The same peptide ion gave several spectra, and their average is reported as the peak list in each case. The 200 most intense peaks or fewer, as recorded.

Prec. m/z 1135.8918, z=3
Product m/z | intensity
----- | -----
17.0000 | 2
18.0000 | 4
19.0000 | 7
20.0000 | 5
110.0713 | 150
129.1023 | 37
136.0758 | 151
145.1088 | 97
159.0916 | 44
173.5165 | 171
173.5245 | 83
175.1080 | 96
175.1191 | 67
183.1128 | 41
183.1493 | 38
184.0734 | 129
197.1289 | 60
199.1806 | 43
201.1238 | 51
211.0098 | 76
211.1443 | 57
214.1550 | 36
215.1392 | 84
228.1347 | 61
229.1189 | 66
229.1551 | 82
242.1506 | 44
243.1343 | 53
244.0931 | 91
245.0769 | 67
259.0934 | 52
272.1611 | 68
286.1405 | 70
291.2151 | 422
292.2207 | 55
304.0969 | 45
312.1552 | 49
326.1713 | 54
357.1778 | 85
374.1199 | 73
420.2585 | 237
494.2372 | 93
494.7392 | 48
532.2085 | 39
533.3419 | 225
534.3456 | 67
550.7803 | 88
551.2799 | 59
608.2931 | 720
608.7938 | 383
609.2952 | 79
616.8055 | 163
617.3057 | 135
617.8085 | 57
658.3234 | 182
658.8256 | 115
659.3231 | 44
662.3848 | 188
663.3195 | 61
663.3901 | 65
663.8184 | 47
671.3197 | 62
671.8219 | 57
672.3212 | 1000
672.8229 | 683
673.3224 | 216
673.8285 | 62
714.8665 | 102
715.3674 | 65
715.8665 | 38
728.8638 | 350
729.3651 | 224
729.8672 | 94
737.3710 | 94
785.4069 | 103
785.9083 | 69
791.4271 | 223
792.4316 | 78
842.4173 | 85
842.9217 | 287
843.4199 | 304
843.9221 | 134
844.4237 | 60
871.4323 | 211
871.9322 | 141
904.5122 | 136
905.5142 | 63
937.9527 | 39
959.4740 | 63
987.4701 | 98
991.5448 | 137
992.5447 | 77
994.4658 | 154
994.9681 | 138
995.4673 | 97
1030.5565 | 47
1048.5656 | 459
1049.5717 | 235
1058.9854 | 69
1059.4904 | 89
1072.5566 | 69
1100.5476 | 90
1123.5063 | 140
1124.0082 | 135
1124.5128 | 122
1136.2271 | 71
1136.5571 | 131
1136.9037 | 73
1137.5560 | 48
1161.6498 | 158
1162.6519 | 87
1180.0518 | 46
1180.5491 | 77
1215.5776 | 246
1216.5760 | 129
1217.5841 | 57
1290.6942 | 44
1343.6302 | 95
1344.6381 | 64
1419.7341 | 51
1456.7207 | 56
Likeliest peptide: (+144.10)-SRYGESYLDQILNGMDEELGSLEELEK(+144.10)
Reliability: 99%
Other contenders: nothing close
PTMs: an iTRAQ 4-plex tag on the N-terminus and an iTRAQ 4-plex tag on K27; Elemental formula: C141[13C]6H233N35[15N]2O53S; Calculated mass: 3404.6537 Da; Share of listed intensity explained: 65%
Fragment matches:
136.0758,imm(Y)
145.1088,whole tag
183.1128,internal SL-H2O
201.1238,internal SL
214.1550,internal QI-CO
215.1392,internal EL-CO
228.1347,internal LN
229.1189,internal LD
242.1506,internal QI
243.1343,internal EL
244.0931,internal DQ
245.0769,internal DE
259.0934,internal EE
291.2151,y1
292.2207,y1 iso1
304.0969,internal GMD
357.1778,internal LDQ
374.1199,internal DEE
420.2585,y2
494.2372,b7^2+
494.7392,b7^2+ iso1
533.3419,y3
534.3456,y3 iso1
550.7803,b8^2+
551.2799,b8^2+ iso1
608.2931,b9^2+
608.7938,b9^2+ iso1
609.2952,b9^2+ iso2
662.3848,y4
663.3195,b10-H2O^2+
663.3901,y4 iso1
663.8184,b10-H2O^2+ iso1
672.3212,b10^2+
672.8229,b10^2+ iso1
673.3224,b10^2+ iso2
673.8285,b10^2+ iso3
728.8638,b11^2+
729.3651,b11^2+ iso1
729.8672,b11^2+ iso2
737.3710,b5
785.4069,b12^2+
785.9083,b12^2+ iso1
791.4271,y5
792.4316,y5 iso1
904.5122,y6
905.5142,y6 iso1
959.4740,a7
987.4701,b7
991.5448,y7
992.5447,y7 iso1
1030.5565,y8-H2O
1048.5656,y8
1049.5717,y8 iso1
1072.5566,a8
1100.5476,b8
1161.6498,y9
1162.6519,y9 iso1
1215.5776,b9
1216.5760,b9 iso1
1217.5841,b9 iso2
1290.6942,y10
1343.6302,b10
1344.6381,b10 iso1
1419.7341,y11
1456.7207,b11

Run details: Species of origin: Plasmodium falciparum. Acquired with HCD fragmentation.